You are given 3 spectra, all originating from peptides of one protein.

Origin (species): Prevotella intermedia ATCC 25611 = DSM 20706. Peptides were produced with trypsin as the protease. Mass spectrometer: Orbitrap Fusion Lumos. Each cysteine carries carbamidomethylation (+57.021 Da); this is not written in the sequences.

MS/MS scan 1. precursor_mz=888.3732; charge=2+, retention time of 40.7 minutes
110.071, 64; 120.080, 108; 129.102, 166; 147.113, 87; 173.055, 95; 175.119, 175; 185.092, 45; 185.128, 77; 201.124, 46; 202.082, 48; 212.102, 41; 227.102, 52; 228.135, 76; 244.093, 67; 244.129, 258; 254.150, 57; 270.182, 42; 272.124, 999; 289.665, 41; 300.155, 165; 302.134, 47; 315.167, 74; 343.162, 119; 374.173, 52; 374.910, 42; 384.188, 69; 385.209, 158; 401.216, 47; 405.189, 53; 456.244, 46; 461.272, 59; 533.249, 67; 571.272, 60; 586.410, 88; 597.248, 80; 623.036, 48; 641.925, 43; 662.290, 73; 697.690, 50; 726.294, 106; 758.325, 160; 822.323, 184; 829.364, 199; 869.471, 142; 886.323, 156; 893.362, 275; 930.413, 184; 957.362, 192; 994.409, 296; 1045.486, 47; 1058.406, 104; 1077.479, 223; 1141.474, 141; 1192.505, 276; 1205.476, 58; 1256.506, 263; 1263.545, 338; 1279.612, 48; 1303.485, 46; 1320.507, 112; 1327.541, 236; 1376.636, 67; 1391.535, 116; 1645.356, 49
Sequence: DGVIADFTACEQM(+15.99)M(+15.99)R (firm)
Fragment ions:
ion	m/z
y1	175.119
y4	597.248
y5	726.294
y6	886.323
y7	957.362
y8	1058.406
y9	1205.476
y10	1320.507
y11	1391.535
b2	173.055
b3	272.124
b4	385.209
b5	456.244
b6	571.272
y3-CH4SO	405.189
y4-CH4SO	533.249
y5-CH4SO	662.290
y6-CH4SO	822.323
y7-CH4SO	893.362
y8-CH4SO	994.409
y9-CH4SO	1141.474
y10-CH4SO	1256.506
y10-NH3	1303.485
y11-CH4SO	1327.541
a3	244.129
internal GVI	270.182
internal IAD	300.155
immonium F	120.080

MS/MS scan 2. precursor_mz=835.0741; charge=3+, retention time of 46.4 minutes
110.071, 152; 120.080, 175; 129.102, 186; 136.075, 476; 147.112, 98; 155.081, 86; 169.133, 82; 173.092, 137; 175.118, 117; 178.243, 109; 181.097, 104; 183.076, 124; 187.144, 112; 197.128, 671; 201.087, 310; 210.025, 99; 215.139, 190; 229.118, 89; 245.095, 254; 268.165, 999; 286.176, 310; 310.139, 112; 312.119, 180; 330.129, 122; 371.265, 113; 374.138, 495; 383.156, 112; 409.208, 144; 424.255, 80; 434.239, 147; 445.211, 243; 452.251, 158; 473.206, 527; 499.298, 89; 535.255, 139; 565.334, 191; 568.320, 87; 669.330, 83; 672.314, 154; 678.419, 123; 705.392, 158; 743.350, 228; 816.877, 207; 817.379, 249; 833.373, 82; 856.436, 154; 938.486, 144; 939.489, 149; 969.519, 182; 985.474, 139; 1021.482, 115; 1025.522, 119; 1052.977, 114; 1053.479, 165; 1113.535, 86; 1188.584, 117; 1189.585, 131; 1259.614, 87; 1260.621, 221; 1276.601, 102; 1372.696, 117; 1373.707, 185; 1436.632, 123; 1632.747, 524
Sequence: ITALPM(+15.99)EVPVCYQEIAHCLDK (firm)
Fragment ions:
ion	m/z
y1	147.112
y4	535.255
y5	672.314
y6	743.350
y7	856.436
y8	985.474
y9	1113.535
y10	1276.601
y11	1436.632
y13	1632.747
y13^2+	816.877
y17^2+	1052.977
b2	215.139
b3	286.176
y1-H2O	129.102
b2-H2O	197.128
b3-H2O	268.165
a2	187.144
internal TA-H2O	155.081
internal TA	173.092
internal EV	229.118
internal PM(+15.99)	245.095
internal PM(+15.99)E	374.138
internal PM(+15.99)EV	473.206
internal PM(+15.99)EVPV	669.330
immonium H	110.071
immonium Y	136.075
y13^2+ isotope	817.379
y17^2+ isotope	1053.479

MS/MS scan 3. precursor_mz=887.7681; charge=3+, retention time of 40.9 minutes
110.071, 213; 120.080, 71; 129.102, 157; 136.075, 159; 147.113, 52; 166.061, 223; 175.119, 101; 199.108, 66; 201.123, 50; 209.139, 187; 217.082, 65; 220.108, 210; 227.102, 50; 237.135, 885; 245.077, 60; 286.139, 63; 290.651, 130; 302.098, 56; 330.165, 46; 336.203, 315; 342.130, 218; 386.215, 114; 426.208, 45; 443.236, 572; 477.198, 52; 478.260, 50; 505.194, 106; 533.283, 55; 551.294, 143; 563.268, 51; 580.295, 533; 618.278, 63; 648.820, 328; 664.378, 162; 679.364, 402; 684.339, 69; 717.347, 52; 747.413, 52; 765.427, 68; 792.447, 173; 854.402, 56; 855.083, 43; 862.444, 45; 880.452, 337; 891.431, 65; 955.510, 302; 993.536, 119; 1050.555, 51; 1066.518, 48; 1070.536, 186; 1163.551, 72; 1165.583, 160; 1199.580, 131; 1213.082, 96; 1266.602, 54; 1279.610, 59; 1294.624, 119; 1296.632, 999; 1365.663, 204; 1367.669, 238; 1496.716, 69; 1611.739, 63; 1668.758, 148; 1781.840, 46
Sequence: VHVGSALTDLGDEAPEDYIVHGPNR (firm)
Fragment ions:
ion	m/z
y1	175.119
y3	386.215
y4	443.236
y5	580.295
y5^2+	290.651
y6	679.364
y7	792.447
y8	955.510
y8^2+	478.260
y9	1070.536
y10	1199.580
y11	1296.632
y11^2+	648.820
y12	1367.669
y12^2+	684.339
y13	1496.716
y14	1611.739
y15	1668.758
y16	1781.840
y16^2+	891.431
y22^2+	1163.551
y23^2+	1213.082
b2	237.135
b3	336.203
b6	551.294
b7	664.378
b8	765.427
b9	880.452
b10	993.536
b11	1050.555
b12	1165.583
b13	1294.624
b14	1365.663
y4-NH3	426.208
y5-NH3	563.268
y11-NH3	1279.610
b6-H2O	533.283
b8-H2O	747.413
b9-H2O	862.444
a2	209.139
internal PE-CO	199.108
internal TD	217.082
internal PE	227.102
internal DE	245.077
internal DLG	286.139
internal GDE	302.098
internal LTD	330.165
internal PED	342.130
internal PEDY	505.194
internal PEDYI	618.278
internal PEDYIV	717.347
immonium H	110.071
immonium Y	136.075

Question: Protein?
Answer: Cell shape-determining protein MreB (mreB, A0A0S3ULS5).

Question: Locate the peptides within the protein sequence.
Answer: DGVIADFTACEQMMR (82-96), VHVGSALTDLGDEAPEDYIVHGPNR (225-249), ITALPMEVPVCYQEIAHCLDK (250-270).

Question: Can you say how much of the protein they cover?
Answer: That is 61 of 352 residues, so 17%.